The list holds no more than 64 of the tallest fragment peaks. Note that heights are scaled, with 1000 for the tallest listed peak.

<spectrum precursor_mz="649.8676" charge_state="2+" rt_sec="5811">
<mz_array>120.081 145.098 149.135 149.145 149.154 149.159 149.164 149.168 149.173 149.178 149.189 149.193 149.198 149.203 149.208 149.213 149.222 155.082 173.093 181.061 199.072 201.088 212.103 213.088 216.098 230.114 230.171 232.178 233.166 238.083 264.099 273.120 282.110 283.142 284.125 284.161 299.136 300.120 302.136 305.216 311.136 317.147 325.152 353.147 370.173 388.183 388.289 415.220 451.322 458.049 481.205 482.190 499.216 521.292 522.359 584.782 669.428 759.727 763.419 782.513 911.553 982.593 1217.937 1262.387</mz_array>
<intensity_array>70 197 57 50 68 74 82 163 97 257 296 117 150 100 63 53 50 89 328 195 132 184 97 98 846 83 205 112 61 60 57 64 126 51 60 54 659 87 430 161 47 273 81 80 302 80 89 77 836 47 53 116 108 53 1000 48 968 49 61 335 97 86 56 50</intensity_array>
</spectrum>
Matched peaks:
451.322	y_1
522.359	y_2
669.428	y_3
782.513	y_4
911.553	y_5
982.593	y_6
216.098	b_2
317.147	b_3
388.183	b_4
199.072	b_2-NH3
299.136	b_3-H2O
300.120	b_3-NH3
370.173	b_4-H2O
499.216	b_5-H2O
145.098	int TA-CO
155.082	int TA-H2O
173.093	int TA
201.088	int AE
212.103	int QT-H2O
230.114	int QT
284.125	int TAE-H2O
302.136	int TAE
415.220	int TAEL
120.081	Imm-F
305.216	tag ion
Shortlist:
  SQTAELFAK[TMTpro] (99%)
Modified residues: a TMTpro tag on K9
Chemical formula: C52[13C]7H96N12[15N]2O18
Mass error: +0.3 ppm
Intensity explained: 68%
Bond coverage: 7 of 8
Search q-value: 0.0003
Protein's organism: Mus musculus

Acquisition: The sample analysed here came from Mus musculus. Conditions of this sample: strain: Ts65Dn x B6C3F1 offspring; material: cerebral cortex synaptic fraction; extract: Triton-insoluble synaptic fraction. Digestion enzyme: trypsin. Spectra from Orbitrap Fusion.